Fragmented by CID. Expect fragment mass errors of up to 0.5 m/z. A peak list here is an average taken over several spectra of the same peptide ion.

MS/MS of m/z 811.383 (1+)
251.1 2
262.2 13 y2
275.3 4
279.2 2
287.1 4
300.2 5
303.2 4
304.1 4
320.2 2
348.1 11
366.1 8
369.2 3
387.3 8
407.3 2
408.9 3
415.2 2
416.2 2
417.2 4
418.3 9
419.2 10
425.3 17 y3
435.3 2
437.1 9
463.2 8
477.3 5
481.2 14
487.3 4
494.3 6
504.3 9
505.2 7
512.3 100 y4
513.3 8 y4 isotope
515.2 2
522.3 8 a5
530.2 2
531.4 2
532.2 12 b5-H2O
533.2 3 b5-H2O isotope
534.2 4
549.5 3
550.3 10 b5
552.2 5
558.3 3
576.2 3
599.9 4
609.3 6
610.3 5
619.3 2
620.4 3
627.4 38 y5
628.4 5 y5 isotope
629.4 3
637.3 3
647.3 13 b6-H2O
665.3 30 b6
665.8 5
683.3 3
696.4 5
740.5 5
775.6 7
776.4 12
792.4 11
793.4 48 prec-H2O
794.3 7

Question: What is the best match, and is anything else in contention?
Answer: ALDSYDK
Conf.: 99%

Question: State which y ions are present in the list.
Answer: y2, y3, y4 and y5.

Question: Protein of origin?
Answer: D-galactose/methyl-galactoside binding periplasmic protein MglB (mglB, P0AEE5), residues 121 to 127.

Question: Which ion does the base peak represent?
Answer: Peak m/z 512.3 -> y4: the last 4 residues (SYDK), charge 1+.

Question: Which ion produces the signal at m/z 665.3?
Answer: m/z 665.3 represents b6, namely the first 6 residues (ALDSYD), charge 1+.